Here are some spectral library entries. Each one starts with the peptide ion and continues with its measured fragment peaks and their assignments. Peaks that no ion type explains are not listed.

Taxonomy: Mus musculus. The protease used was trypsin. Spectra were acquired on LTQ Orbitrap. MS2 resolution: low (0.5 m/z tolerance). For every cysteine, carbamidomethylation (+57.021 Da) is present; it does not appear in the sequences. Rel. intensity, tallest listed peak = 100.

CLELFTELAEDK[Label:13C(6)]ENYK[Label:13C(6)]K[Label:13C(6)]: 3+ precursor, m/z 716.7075
246.1: 10 = a2
274.1: 6 = b2
385.2: 2 = b3-H2O
403.3: 10 = b3
404.3: 2 = b3 iso1
471.8: 4 = y7++
516.2: 3 = b4
628.4: 4 = y10++
693.3: 4 = y5
743.4: 14 = y12++
817.3: 39 = y13++
873.8: 44 = y14++
929.4: 21 = y15-NH3++ or y15-H2O++
931.6: 2 = b15++
938.0: 100 = y15++
994.4: 4 = y16++
Confidence: 99%